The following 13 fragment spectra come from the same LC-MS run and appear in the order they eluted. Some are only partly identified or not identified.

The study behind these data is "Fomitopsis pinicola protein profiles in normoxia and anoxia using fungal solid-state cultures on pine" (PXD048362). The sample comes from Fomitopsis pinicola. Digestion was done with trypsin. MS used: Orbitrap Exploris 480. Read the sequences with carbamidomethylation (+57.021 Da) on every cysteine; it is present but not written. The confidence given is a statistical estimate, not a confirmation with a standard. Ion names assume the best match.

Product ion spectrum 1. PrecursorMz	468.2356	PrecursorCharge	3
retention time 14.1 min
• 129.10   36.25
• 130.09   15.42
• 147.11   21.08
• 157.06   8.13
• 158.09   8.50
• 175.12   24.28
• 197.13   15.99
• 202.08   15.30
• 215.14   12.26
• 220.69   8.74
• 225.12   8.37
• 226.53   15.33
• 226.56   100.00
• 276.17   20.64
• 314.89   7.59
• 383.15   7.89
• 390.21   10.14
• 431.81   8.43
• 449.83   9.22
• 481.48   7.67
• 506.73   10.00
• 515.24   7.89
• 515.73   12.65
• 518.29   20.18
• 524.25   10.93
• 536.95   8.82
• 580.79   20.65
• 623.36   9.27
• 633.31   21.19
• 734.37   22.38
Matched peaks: 158.09 y(1)-NH3 | 175.12 y(1) | 215.14 a(2) | 225.12 b(2)-H2O | 276.17 y(2) | 390.21 y(3) | 515.24 y(8)-H2O^2+ | 515.73 y(8)-NH3^2+ | 524.25 y(8)^2+ | 580.79 y(9)^2+
Plausible peptides:
1. EIIREEDQNTR 95%
PTMs: none
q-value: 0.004
Order not fixed by the main ion series: E1-I2, R4-Q8

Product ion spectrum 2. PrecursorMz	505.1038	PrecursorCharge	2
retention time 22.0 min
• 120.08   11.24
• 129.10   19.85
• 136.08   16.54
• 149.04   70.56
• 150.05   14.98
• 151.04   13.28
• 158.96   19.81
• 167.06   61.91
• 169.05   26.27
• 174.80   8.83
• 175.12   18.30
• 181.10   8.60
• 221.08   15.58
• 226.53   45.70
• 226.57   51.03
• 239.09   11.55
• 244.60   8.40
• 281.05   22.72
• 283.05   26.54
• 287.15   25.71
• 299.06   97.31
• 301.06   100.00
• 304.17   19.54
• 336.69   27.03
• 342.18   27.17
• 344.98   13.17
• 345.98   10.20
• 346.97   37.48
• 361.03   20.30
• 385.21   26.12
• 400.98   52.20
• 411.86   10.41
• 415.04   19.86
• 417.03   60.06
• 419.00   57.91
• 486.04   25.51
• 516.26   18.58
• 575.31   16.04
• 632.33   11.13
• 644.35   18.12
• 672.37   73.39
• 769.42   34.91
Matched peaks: none made
Plausible peptides: none found

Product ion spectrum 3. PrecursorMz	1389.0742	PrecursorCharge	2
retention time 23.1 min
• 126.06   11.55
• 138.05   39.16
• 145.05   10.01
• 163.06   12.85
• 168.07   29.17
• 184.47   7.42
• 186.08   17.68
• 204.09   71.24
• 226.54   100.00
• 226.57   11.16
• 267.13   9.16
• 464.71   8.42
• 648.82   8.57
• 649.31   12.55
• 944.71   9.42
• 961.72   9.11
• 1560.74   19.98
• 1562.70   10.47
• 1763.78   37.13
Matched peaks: none made
Plausible peptides: unassigned

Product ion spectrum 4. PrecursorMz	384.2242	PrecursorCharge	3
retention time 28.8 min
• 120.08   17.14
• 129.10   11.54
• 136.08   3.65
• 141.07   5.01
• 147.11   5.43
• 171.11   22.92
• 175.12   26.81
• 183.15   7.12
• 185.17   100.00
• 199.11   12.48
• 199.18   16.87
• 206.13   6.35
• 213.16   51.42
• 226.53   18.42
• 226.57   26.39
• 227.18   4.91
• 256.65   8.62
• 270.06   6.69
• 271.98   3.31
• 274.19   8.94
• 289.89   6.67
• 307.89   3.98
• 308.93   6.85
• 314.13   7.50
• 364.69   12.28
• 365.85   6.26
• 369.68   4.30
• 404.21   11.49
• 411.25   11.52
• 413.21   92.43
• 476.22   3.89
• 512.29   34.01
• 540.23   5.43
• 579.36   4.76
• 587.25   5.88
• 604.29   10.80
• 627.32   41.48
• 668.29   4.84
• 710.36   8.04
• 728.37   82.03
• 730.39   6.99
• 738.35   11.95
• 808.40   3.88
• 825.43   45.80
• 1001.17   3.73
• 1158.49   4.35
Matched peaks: none made
Plausible peptides: none found

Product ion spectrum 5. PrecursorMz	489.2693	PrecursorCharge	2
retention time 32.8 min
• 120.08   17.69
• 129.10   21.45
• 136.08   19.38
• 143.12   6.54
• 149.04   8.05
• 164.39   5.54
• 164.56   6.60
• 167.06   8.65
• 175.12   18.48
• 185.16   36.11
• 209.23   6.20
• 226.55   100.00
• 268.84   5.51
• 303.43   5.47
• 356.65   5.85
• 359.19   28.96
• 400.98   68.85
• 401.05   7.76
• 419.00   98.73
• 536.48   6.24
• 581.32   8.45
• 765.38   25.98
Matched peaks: none made
Plausible peptides: not identified

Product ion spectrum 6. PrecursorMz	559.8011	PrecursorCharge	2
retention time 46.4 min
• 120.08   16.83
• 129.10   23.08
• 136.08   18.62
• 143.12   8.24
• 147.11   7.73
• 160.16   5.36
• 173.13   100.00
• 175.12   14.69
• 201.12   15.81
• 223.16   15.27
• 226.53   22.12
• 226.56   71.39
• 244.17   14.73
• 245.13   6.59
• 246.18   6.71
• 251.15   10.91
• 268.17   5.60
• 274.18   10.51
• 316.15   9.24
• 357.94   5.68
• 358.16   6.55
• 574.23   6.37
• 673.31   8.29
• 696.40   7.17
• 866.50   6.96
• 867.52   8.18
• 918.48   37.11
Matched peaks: 129.10 y(1)-H2O | 147.11 y(1) | 173.13 a(2) | 201.12 b(2) | 246.18 y(2) | 316.15 b(3) | 358.16 int DEI | 918.48 y(8)
Plausible peptides:
1. TVDEITDVVK 75%
2. another sequence or form 25%

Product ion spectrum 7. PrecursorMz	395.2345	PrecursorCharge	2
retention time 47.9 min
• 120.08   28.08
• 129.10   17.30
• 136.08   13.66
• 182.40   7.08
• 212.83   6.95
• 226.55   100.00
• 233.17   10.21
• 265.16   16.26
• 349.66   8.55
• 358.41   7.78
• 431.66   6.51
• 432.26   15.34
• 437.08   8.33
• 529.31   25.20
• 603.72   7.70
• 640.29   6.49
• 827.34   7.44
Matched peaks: 120.08 Imm-F | 233.17 a(2) | 265.16 y(5)^2+ | 432.26 y(4) | 529.31 y(5)
Plausible peptides:
1. LFPSIGR 60%
2. another sequence or form 40%

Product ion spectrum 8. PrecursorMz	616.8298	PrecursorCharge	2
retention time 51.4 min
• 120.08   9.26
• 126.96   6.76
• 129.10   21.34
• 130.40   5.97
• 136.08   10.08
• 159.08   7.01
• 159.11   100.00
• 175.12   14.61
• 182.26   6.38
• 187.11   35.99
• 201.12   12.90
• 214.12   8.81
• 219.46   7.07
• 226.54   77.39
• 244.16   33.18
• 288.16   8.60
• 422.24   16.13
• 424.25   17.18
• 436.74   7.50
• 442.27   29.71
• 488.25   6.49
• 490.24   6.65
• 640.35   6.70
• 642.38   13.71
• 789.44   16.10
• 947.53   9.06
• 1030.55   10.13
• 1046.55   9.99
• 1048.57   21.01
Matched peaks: none made
Plausible peptides: unidentified

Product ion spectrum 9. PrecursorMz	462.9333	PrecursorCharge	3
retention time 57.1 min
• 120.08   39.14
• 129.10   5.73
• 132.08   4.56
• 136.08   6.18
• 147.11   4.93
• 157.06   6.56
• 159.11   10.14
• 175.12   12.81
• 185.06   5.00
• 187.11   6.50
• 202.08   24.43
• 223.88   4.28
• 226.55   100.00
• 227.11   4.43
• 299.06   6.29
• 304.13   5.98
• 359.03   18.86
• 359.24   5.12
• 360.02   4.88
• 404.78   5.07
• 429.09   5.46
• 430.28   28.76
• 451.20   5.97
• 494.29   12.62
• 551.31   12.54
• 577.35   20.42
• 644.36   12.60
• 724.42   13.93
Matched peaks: 120.08 Imm-F | 159.11 a(2) | 175.12 y(1) | 187.11 b(2) | 494.29 y(8)^2+ | 551.31 y(9)^2+ | 644.36 y(11)^2+
Plausible peptides:
1. VSVNPEALVFRR 98%
PTMs: none
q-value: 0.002
Protein match: FAD/NAD-binding domain-containing protein (FOMPIDRAFT_143890, S8F528)
Residues: 74-85
Order not fixed by the main ion series: P5-R11

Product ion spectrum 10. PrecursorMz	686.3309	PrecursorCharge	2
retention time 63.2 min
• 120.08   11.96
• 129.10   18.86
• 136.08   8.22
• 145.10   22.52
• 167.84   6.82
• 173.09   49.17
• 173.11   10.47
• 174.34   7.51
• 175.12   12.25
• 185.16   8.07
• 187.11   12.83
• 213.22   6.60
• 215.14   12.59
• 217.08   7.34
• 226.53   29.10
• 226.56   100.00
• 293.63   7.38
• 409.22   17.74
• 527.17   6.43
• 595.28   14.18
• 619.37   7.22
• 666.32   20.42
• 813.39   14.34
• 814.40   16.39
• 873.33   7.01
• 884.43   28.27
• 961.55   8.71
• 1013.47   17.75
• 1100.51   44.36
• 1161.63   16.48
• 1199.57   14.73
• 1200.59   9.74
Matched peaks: none made
Plausible peptides: no peptide assigned

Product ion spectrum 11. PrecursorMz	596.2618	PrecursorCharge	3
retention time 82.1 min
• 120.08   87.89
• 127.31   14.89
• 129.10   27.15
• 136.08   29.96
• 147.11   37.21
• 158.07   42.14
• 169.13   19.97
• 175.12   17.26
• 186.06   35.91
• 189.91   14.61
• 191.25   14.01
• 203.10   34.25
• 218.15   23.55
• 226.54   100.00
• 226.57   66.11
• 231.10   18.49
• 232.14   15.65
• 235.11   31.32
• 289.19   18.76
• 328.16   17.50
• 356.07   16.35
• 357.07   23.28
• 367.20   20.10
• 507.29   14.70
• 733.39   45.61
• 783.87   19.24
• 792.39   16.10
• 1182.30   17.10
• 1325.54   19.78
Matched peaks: none made
Plausible peptides: unknown

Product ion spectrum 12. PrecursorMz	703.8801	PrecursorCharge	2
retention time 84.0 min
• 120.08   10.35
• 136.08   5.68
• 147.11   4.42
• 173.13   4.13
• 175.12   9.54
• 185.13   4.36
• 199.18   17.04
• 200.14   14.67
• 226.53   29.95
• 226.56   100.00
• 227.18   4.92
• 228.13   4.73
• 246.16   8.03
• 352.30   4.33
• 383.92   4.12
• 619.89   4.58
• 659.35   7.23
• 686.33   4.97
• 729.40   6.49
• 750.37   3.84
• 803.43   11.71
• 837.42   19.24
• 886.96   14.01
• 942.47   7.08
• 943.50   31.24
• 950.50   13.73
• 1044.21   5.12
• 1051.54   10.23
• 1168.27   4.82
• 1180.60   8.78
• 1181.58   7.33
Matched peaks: 120.08 Imm-F | 175.12 y(1) | 199.18 a(2) | 227.18 b(2) | 803.43 y(7) | 950.50 y(8) | 1051.54 y(9) | 1180.60 y(10)
Plausible peptides:
1. LLETFGELISER 90%
PTMs: none
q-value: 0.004
Protein match: DNA/RNA-binding domain-containing protein (FOMPIDRAFT_1048453, S8EA49)
Residues: 387-398
Order not fixed by the main ion series: G6-E11

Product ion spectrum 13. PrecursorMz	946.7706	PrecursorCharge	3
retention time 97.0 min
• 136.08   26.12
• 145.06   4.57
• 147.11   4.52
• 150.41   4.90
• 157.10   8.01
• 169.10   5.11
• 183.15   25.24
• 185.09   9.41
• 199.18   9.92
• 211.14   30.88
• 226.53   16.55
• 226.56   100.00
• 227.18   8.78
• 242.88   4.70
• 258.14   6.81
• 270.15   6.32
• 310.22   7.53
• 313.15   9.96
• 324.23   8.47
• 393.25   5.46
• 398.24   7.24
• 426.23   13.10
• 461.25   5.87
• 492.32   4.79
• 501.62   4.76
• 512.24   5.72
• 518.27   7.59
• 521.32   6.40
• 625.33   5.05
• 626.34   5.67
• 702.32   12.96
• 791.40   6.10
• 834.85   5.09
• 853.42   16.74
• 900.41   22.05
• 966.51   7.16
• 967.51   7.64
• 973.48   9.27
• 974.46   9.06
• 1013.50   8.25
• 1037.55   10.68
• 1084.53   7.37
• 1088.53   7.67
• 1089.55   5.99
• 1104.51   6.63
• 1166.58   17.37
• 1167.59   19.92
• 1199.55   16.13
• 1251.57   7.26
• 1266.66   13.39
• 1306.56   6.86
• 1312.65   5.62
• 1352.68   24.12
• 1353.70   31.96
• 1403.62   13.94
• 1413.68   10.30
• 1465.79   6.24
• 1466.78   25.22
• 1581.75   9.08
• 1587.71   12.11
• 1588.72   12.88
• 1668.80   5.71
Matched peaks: 136.08 Imm-Y | 145.06 b(2) | 147.11 y(1) | 512.24 y(4) | 1251.57 b(13) | 1587.71 y(16) | 1588.72 b(16)-NH3
Plausible peptides:
1. GSMSVLSGSRDSSPRTSGGGASFTGDSYK 45%
2. another sequence or form 55%
Probable co-eluting peptide: SGAPILSVEALSTFGWQK, 2+, precursor 946.00. Ions: 313.15 b(4) | 426.23 b(5) | 461.25 y(3) | 518.27 y(4) | 853.42 y(7) | 966.51 y(8) | 1037.55 y(9)